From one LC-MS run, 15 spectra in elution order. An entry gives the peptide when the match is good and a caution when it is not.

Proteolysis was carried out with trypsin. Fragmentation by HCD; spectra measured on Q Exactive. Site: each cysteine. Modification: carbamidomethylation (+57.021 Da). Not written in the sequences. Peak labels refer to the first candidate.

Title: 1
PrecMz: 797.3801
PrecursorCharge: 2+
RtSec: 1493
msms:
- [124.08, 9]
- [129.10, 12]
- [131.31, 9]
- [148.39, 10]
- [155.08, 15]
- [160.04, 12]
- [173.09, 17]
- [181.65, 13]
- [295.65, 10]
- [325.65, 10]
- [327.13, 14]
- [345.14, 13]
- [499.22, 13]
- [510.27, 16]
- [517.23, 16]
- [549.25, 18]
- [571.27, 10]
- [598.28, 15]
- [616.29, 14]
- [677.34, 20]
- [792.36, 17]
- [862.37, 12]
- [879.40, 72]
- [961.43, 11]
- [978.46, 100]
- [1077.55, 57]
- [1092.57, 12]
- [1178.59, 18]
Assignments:
978.46 → y8+
879.40 → y7+
1077.55 → y9+
677.34 → y5+
549.25 → y4+
1178.59 → y10+
173.09 → b2+
792.36 → y6+
517.23 → b5+
155.08 → b2-H2O+
598.28 → b6-H2O+
616.29 → b6+
327.13 → TEN-H2O internal
345.14 → TEN internal
499.22 → b5-H2O+
862.37 → y7-NH3+
129.10 → y1-H2O+
961.43 → y8-NH3+
571.27 → b11-H2O++
First choice: ATENTVVSDKNCQK, very strong
Mods: only the fixed ones; Order not shown by the fragments: A1-T2, E3-N4, N11-K14

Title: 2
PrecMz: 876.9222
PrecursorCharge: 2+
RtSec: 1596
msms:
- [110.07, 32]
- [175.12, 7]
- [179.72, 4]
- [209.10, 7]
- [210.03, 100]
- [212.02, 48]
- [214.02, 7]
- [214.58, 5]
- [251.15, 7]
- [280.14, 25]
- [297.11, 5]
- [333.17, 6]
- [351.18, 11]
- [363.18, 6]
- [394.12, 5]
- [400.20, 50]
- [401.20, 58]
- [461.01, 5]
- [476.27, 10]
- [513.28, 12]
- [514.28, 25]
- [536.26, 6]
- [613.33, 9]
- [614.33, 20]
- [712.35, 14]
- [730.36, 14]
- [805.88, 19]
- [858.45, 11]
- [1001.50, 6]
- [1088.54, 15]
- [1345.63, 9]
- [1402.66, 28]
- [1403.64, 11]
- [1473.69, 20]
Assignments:
110.07 → Imm-H
1402.66 → y16+
280.14 → b3+
1473.69 → y17+
805.88 → y18++
1088.54 → y12+
351.18 → b4+
1345.63 → y15+
175.12 → y1+
1001.50 → y11+
536.26 → b7+
First choice: AAHAGGAESGAGSNAGVNVR, strong
Mods: none; Order not shown by the fragments: G6-A7, G10-V19

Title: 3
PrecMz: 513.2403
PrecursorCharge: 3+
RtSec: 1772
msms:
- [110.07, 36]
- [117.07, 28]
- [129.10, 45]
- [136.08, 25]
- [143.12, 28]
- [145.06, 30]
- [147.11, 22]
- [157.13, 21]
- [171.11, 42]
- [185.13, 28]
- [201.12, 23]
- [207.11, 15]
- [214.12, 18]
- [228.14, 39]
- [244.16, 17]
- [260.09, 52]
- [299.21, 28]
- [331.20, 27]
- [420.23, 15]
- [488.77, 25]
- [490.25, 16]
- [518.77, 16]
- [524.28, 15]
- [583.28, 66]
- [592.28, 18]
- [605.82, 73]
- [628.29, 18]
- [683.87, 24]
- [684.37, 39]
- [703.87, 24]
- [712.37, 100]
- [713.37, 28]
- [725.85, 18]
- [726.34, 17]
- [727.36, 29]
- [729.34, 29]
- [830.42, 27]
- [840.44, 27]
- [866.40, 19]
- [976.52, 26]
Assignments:
583.28 → y10++
260.09 → b3+
129.10 → y1-H2O+
110.07 → Imm-H
145.06 → b2+
729.34 → y6+
117.07 → a2+
147.11 → y1+
866.40 → y7+
725.85 → y13++
592.28 → y5+
490.25 → y8++
420.23 → y3+
First choice: SGDIGELHHDGCIK, very strong
Mods: only the fixed ones; Order not shown by the fragments: G5-E6, D10-G11, C12-I13

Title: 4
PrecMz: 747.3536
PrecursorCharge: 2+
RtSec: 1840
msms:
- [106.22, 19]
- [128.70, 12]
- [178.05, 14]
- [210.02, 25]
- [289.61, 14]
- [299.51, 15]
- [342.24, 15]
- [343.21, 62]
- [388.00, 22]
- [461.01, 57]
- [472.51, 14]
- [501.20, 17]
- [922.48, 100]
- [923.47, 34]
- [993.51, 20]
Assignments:
922.48 → y9+
343.21 → y3+
993.51 → y10+
501.20 → b5+
First choice: DADQAAPAQPADPAR, weak

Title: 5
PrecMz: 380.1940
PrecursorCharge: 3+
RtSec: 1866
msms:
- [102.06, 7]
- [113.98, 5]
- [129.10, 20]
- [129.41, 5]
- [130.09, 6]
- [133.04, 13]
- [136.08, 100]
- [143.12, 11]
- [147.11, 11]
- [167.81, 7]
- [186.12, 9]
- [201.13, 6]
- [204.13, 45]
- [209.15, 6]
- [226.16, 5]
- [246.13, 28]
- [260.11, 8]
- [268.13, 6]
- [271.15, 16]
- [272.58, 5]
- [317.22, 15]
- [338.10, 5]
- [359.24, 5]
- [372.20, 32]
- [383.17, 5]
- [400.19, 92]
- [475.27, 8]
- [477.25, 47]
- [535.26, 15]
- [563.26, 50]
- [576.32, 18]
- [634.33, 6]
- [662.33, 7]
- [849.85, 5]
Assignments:
136.08 → Imm-Y
400.19 → b3+
563.26 → b4+
477.25 → y4+
204.13 → y2+
372.20 → a3+
129.10 → y1-H2O+
576.32 → y5+
271.15 → b2+
535.26 → a4+
317.22 → y3+
133.04 → Imm-C(cam)
147.11 → y1+
186.12 → y2-H2O+
260.11 → VC internal
102.06 → Imm-E
662.33 → b5+
634.33 → a5+
130.09 → y1-NH3+
First choice: RNEYVCLGK, very strong
Mods: only the fixed ones; Order not shown by the fragments: R1-N2

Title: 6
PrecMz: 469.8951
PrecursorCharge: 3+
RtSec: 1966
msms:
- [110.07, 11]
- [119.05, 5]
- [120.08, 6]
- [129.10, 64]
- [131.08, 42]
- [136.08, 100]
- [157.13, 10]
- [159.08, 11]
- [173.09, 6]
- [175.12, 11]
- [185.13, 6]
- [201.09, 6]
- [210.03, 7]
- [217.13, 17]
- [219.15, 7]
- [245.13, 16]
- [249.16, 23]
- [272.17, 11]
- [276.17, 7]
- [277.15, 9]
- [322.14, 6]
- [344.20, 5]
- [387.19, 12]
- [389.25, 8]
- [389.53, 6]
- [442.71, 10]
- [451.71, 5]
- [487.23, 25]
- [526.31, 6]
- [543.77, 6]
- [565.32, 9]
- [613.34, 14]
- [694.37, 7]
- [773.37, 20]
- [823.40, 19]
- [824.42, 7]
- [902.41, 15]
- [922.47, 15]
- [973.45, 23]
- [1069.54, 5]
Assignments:
136.08 → Imm-Y
131.08 → a2+
487.23 → y8++
973.45 → y8+
249.16 → YL-CO internal
773.37 → y6+
902.41 → y7+
613.34 → y5+
387.19 → y6++
175.12 → y1+
110.07 → Imm-H
159.08 → b2+
157.13 → LA-CO internal
442.71 → y7-H2O++
277.15 → YL internal
389.25 → y3+
276.17 → y2+
185.13 → LA internal
173.09 → AE-CO internal
322.14 → b3+
526.31 → y4+
201.09 → AE internal
543.77 → y9++
451.71 → y7++
First choice: SAYLAECSHITR, very strong
Mods: only the fixed ones; Order not shown by the fragments: S1-A2

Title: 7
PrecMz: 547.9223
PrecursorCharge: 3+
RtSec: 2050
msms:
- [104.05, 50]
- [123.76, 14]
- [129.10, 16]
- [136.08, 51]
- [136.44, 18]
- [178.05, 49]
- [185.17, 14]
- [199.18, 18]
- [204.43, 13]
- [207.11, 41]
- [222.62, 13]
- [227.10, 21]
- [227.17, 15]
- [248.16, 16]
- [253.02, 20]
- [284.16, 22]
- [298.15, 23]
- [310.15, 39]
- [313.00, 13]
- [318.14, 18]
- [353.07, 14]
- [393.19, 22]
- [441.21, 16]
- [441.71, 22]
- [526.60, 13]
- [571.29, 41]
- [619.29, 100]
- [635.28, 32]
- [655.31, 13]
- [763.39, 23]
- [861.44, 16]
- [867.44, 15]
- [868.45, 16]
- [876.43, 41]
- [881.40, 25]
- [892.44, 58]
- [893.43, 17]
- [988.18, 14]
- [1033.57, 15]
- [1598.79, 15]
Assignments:
619.29 → y5+
892.44 → b8+
104.05 → Imm-M
310.15 → y5++
763.39 → b7+
298.15 → b5++
393.19 → y3+
First choice: M(+15.99)PRPPPAEMPESMR, strong
Mods: oxidation on M1; Order not shown by the fragments: M1-P5, P6-A7, P10-E11, S12-R14

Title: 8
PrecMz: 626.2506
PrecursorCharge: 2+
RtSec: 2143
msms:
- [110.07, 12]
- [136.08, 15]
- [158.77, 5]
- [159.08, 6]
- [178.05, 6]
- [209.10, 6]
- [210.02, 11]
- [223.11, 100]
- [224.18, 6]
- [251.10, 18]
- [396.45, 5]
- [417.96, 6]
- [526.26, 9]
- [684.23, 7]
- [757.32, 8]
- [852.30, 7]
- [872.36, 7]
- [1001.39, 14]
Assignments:
223.11 → a2+
251.10 → b2+
136.08 → Imm-Y
1001.39 → y9+
110.07 → Imm-H
526.26 → y5+
757.32 → y7+
872.36 → y8+
209.10 → HA internal
First choice: SYEDACHAGEL, strong
Mods: only the fixed ones; Order not shown by the fragments: S1-Y2, A5-C6, H7-L11

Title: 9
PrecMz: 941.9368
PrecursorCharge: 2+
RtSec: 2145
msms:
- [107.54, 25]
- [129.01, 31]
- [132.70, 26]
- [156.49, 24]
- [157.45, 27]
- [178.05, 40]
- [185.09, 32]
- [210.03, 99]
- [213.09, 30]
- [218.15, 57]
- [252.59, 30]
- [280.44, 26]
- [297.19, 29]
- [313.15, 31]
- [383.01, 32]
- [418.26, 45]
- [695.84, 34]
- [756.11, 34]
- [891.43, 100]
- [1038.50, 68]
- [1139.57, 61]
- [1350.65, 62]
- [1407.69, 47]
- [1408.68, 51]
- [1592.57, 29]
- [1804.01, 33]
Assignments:
891.43 → y8+
1038.50 → y9+
1350.65 → y12+
1139.57 → y10+
218.15 → y2+
1407.69 → y13+
418.26 → y4+
313.15 → PNT internal
213.09 → b2-H2O+
First choice: ETTGSGPNTFTENETVAK, strong
Mods: none; Order not shown by the fragments: E1-S5, P7-N8, T11-E14, T15-V16, A17-K18

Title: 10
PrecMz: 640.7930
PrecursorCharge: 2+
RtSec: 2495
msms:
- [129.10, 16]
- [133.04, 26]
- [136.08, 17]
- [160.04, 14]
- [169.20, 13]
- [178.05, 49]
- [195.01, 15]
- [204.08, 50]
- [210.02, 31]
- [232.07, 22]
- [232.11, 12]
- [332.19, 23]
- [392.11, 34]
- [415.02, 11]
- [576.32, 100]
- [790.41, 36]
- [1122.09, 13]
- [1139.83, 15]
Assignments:
576.32 → y6+
204.08 → a2+
790.41 → y8+
392.11 → b3+
133.04 → a1+
332.19 → y4+
232.07 → b2+
129.10 → y1-H2O+
First choice: CACVDVPFGGAK, strong
Mods: only the fixed ones; Order not shown by the fragments: C1-A2, D5-V6, P7-F8, G9-K12

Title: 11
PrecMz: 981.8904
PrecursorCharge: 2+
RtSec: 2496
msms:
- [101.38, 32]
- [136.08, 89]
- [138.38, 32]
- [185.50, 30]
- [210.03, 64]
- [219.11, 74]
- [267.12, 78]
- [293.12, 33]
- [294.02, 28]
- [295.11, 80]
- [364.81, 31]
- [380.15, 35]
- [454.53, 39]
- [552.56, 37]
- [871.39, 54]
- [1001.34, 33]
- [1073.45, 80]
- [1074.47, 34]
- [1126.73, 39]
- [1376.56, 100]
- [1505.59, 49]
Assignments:
1376.56 → y12+
136.08 → Imm-Y
1073.45 → y9+
295.11 → b2+
267.12 → a2+
871.39 → y7+
1505.59 → y13+
First choice: YMYESSESDTYMETAR, strong
Mods: none; Order not shown by the fragments: Y1-M2, S5-E7, S8-D9, T10-R16

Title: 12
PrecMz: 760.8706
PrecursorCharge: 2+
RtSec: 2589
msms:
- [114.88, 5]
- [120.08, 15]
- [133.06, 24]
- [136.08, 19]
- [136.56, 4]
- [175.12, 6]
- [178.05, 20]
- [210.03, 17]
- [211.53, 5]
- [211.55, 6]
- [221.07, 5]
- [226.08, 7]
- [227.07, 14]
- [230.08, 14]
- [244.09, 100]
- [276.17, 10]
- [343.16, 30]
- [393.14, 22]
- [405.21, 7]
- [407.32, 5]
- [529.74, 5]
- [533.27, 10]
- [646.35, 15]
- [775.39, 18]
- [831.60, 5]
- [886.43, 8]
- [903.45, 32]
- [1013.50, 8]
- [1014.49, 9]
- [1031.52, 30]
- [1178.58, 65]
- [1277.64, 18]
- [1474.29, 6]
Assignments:
244.09 → b2+
1178.58 → y9+
903.45 → y7+
343.16 → b3+
1031.52 → y8+
1277.64 → y10+
775.39 → y6+
120.08 → Imm-F
646.35 → y5+
227.07 → b2-NH3+
276.17 → y2+
533.27 → y4+
1014.49 → y8-NH3+
886.43 → y7-NH3+
1013.50 → y8-H2O+
405.21 → y3+
226.08 → b2-H2O+
175.12 → y1+
First choice: DQVFQQELQETR, very strong
Mods: none; Order not shown by the fragments: D1-Q2

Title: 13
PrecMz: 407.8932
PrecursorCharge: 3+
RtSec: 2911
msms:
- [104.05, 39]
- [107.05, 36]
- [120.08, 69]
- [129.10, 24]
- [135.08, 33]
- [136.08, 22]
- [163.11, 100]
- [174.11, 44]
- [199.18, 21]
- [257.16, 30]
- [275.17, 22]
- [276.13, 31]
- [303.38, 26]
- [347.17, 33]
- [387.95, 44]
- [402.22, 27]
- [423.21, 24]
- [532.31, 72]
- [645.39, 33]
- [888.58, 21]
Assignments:
532.31 → y5+
120.08 → Imm-F
104.05 → Imm-M
645.39 → y6+
347.17 → b4+
276.13 → b3+
257.16 → y2-H2O+
402.22 → prec-NH3+++
129.10 → y1-H2O+
275.17 → y2+
First choice: AFGAMVIGSIQK, strong
Mods: none; Order not shown by the fragments: A1-G3, M5-V6, G8-I10, Q11-K12

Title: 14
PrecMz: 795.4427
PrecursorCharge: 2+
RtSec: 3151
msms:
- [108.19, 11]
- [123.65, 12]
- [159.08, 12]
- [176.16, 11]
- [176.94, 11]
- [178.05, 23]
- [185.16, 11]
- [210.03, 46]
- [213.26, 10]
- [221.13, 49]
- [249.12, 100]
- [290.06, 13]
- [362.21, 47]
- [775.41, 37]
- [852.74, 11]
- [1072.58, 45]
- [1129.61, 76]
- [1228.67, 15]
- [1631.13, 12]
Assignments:
249.12 → b2+
1129.61 → y11+
221.13 → a2+
362.21 → b3+
1072.58 → y10+
775.41 → y7+
1228.67 → y12+
First choice: TFLVGPTVGETIEVK, strong
Mods: none; Order not shown by the fragments: T1-F2, P6-V8, G9-K15

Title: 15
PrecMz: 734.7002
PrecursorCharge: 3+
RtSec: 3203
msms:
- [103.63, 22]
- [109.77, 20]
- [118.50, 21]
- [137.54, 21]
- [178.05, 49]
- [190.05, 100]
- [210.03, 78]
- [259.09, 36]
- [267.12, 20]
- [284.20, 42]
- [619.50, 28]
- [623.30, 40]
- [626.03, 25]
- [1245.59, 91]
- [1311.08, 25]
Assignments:
190.05 → b1+
1245.59 → y11+
284.20 → IGI internal
623.30 → y11++
First choice: (+42.01)-M(+15.99)EEIGIILPEKDDQVTDAK, weak